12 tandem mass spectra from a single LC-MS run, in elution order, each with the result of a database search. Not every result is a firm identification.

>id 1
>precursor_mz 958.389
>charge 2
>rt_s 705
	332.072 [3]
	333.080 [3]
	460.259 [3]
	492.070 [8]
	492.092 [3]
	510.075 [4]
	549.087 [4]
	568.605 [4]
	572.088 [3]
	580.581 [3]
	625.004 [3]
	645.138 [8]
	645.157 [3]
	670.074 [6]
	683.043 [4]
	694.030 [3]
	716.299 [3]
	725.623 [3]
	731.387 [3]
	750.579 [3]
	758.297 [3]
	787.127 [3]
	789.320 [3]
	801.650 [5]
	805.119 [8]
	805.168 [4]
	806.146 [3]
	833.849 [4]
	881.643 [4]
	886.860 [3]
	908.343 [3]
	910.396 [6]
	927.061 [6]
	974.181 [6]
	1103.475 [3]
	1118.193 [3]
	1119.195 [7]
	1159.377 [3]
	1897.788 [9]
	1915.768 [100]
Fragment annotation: 1915.768 -> precursor
Hits: {"IHTGEKPY(ph)QC(cam)EEC(cam)GK": "tentative", "IHT(ph)GEKPYQC(cam)EEC(cam)GK": "speculative"}
The site of the modification is ambiguous.

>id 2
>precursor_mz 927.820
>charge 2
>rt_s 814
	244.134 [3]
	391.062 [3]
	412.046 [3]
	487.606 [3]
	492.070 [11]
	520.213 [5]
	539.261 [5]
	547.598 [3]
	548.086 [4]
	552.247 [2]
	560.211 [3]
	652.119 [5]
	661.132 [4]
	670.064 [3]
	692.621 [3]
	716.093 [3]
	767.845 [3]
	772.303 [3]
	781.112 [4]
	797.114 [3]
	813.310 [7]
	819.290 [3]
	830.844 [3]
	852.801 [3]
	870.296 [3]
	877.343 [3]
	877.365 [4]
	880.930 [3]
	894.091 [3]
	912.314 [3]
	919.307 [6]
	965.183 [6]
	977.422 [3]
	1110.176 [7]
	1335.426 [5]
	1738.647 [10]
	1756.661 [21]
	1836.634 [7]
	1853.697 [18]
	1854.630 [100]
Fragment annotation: 539.261 -> y5, 1335.426 -> y13, 520.213 -> b5, 560.211 -> b6-NH3, 877.343 -> b10-H3PO4, 919.307 -> precursor-NH3 2+, 1854.630 -> precursor
Hits: {"NQGGYGGS(ph)SSSSS(ph)YGSGR": "speculative", "NQGGYGGS(ph)SSS(ph)SSYGSGR": "speculative", "NQGGYGGSS(ph)SSSS(ph)YGSGR": "speculative", "NQGGYGGS(ph)SSSS(ph)SYGSGR": "speculative"}
The site of the modification is ambiguous.

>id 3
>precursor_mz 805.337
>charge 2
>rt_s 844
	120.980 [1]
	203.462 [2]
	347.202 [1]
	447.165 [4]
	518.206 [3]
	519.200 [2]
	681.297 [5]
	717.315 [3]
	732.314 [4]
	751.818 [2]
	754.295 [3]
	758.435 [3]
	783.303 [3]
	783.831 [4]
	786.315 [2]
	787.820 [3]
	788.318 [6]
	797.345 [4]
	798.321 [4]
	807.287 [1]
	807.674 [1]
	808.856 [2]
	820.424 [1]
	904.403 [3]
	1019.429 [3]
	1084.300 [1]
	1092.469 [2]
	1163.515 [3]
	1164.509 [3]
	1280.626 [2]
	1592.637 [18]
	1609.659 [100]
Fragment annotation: 732.314 -> y5, 904.403 -> y7, 1092.469 -> y9, 1163.515 -> y10, 447.165 -> b4, 518.206 -> b5, 786.315 -> y6-NH3, 681.297 -> y12-NH3 2+, 1609.659 -> precursor, 1164.509 -> y10 M+1
Hits: {"C(cam)ASQAGMTAY(ph)GTRR": "tentative", "C(cam)ASQAGMTAYGT(ph)RR": "tentative"}
The site of the modification is ambiguous.
From protein: Calponin-3 (CNN3, Q15417)

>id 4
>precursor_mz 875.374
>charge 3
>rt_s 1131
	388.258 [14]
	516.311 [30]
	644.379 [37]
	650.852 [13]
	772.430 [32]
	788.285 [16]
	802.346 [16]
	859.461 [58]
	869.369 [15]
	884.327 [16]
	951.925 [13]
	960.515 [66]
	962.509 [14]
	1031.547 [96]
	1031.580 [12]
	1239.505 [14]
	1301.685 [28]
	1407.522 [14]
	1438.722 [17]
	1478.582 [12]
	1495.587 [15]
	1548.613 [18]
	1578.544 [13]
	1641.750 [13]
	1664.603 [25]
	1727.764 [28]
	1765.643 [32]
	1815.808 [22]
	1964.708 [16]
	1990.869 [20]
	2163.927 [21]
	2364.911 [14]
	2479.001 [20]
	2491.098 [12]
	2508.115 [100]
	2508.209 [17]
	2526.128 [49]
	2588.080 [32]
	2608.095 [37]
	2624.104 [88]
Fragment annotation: 388.258 -> y3, 516.311 -> y4, 644.379 -> y5, 772.430 -> y6, 859.461 -> y7, 960.515 -> y8, 1031.547 -> y9, 650.852 -> y12 2+, 1641.750 -> y15, 1815.808 -> y17, 951.925 -> y18 2+, 2163.927 -> y21, 1664.603 -> b17, 1765.643 -> b18, 2364.911 -> b23, 1495.587 -> b16-H3PO4, 869.369 -> precursor-H2O 3+, 2624.104 -> precursor
Hits: {"MAEESSSSSSSSS(ph)PTAATSQQQQLK": "tentative", "MAEESSSSSSSS(ph)SPTAATSQQQQLK": "speculative", "MAEESSSSSSS(ph)SSPTAATSQQQQLK": "speculative", "MAEESSSSSS(ph)SSSPTAATSQQQQLK": "speculative"}
The site of the modification is ambiguous.
From protein: Cullin-4B (CUL4B, Q13620)

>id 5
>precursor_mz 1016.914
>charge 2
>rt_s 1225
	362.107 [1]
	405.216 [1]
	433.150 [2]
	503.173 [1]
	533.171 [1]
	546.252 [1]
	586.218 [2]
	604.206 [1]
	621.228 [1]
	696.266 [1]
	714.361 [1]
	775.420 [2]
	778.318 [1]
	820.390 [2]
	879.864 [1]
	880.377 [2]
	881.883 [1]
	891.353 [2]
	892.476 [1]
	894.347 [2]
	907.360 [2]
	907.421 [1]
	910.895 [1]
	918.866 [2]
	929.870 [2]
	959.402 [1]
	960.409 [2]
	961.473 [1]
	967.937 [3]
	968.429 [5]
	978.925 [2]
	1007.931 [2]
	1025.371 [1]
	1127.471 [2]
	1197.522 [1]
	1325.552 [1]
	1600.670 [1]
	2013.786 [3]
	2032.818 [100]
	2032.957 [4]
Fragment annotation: 405.216 -> y3, 1325.552 -> y11, 1600.670 -> y14, 879.864 -> y16 2+, 362.107 -> b3, 433.150 -> b4, 621.228 -> b6, 907.360 -> b9, 910.895 -> y17-H3PO4 2+, 604.206 -> b6-NH3, 967.937 -> precursor-H3PO4 2+, 2032.818 -> precursor
Hits: {"NC(cam)SASTSQASPS(ph)PC(cam)ITER": "tentative", "NC(cam)SASTSQAS(ph)PSPC(cam)ITER": "tentative"}
The site of the modification is ambiguous.
From protein: Isoform 7 of ADP-ribosylation factor-like protein 6-interacting protein 4 (ARL6IP4, Q66PJ3-7)

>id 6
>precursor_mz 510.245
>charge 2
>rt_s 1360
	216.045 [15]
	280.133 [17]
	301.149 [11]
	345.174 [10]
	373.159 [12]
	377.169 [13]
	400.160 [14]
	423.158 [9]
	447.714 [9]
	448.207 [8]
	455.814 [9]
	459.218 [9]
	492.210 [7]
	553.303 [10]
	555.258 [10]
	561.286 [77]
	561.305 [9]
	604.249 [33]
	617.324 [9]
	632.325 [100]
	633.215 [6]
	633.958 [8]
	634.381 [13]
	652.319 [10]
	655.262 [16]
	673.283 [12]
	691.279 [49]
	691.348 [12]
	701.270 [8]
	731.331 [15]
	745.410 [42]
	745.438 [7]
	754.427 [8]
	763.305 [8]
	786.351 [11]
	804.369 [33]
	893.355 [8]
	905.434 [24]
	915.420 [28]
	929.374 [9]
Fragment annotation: 377.169 -> y3, 448.207 -> y4, 561.286 -> y5, 632.325 -> y6, 745.410 -> y7, 905.434 -> y8, 555.258 -> b5-NH3
Hits: {"NC(cam)LALADDK": "firm"}
Theoretical neutral mass: 1018.4753 Da | Bonds covered: 6 of 8 | From protein: Core histone macro-H2A.1 (MACROH2A1, O75367)

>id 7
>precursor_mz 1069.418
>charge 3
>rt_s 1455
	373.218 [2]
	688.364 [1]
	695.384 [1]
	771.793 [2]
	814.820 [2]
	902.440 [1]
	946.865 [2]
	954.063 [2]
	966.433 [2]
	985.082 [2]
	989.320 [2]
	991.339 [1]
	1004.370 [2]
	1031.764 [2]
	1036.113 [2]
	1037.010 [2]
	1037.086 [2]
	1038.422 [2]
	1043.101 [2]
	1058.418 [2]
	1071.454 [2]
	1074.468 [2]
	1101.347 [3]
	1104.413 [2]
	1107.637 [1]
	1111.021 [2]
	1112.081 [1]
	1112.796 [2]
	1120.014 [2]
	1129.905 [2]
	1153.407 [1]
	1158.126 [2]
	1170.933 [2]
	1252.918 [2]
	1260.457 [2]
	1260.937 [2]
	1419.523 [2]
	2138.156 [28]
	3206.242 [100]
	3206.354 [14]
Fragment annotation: none made
Hits: unassigned

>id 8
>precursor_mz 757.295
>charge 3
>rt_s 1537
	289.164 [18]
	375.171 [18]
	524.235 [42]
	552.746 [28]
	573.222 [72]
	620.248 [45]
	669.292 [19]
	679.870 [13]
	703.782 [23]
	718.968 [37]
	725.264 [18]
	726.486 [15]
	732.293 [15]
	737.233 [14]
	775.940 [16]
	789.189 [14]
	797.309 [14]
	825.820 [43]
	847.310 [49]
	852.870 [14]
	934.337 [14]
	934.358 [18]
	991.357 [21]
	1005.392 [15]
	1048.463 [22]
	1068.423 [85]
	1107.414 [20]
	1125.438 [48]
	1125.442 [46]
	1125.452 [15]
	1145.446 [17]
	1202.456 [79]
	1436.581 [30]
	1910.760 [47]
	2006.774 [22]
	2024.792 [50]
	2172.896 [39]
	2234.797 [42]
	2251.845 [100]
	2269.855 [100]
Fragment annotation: 289.164 -> y3, 847.310 -> y9, 934.337 -> y10, 991.357 -> y11, 1145.446 -> y13, 573.222 -> y13 2+, 1202.456 -> y14, 797.309 -> y18 2+, 825.820 -> y19 2+, 1910.760 -> y21, 2024.792 -> y23, 620.248 -> b6, 1068.423 -> b11, 1125.442 -> b12, 375.171 -> y9-H3PO4 2+, 524.235 -> y13-H3PO4 2+, 552.746 -> y14-H3PO4 2+, 2006.774 -> y23-H2O
Hits: {"NMGGPYGGGNYGPGGSGGS(ph)GGYGGR": "good"}
Theoretical neutral mass: 2268.8644 Da | Bonds covered: 10 of 24 | From protein: Heterogeneous nuclear ribonucleoproteins A2/B1 (HNRNPA2B1, P22626)

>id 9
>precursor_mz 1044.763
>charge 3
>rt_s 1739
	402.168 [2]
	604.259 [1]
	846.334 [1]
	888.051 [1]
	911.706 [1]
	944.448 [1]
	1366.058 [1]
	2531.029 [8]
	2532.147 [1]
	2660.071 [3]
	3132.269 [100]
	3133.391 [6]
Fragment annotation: 2531.029 -> y21, 2660.071 -> y22, 1366.058 -> y23 2+, 402.168 -> b3, 3132.269 -> precursor
Hits: {"(ac)-MEVAEPSS(ph)PTEEEEEEEEHSAEPRPR": "speculative", "(ac)-MEVAEPSSPTEEEEEEEEHS(ph)AEPRPR": "speculative", "(ac)-MEVAEPS(ph)SPTEEEEEEEEHSAEPRPR": "speculative", "(ac)-MEVAEPSSPT(ph)EEEEEEEEHSAEPRPR": "speculative"}
The site of the modification is ambiguous.

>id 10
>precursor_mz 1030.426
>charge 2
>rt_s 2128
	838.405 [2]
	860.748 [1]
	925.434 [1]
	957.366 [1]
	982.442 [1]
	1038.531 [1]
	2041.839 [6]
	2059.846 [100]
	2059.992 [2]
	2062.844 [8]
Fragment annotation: 838.405 -> y8, 925.434 -> y9, 1038.531 -> y10, 957.366 -> b17 2+, 2059.846 -> precursor
Hits: {"FSGWY(ph)DADLSPAGHEEAK": "tentative", "FS(ph)GWYDADLSPAGHEEAK": "speculative"}
The site of the modification is ambiguous.

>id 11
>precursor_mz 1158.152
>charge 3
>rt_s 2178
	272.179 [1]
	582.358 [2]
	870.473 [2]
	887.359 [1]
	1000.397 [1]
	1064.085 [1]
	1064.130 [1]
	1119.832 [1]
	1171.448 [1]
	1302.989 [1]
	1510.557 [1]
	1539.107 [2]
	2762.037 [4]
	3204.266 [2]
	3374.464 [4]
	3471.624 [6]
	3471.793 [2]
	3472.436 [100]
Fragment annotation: 2762.037 -> y25, 582.358 -> b6, 3472.436 -> precursor
Hits: {"NGILAIEGTGSDVDDDMSGDEKQDNES(ph)NVDPR": "speculative", "NGILAIEGTGSDVDDDMS(ph)GDEKQDNESNVDPR": "speculative", "NGILAIEGTGS(ph)DVDDDMSGDEKQDNESNVDPR": "speculative", "NGILAIEGT(ph)GSDVDDDMSGDEKQDNESNVDPR": "speculative"}
The site of the modification is ambiguous.

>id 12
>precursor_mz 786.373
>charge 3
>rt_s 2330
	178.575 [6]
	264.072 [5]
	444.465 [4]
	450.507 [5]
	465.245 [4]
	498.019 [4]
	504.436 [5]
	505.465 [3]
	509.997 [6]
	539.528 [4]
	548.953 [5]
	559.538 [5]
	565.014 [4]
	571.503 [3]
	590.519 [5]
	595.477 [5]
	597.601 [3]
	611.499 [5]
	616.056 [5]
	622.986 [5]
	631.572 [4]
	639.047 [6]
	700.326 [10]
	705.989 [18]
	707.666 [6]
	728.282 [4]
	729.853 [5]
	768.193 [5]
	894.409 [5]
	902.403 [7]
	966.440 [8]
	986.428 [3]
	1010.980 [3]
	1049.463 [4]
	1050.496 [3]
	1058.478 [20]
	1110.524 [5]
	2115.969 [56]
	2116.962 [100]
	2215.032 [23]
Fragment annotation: 902.403 -> y15 2+, 966.440 -> y17 2+, 2115.969 -> y19, 1058.478 -> y19 2+, 705.989 -> y19 3+, 2215.032 -> y20, 1049.463 -> y19-H2O 2+, 465.245 -> b6-H2O, 2116.962 -> y19 M+1
Hits: {"AAVPSGASTGIY(ph)EALELRDNDK": "tentative"}

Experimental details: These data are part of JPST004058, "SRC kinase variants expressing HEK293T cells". Sample origin: Homo sapiens. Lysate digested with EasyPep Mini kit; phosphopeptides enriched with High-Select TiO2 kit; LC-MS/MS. Sample details: strain: HEK293T; material: cell lysate; extract: TiO2 phosphopeptide enrichment. Digestion was done with trypsin.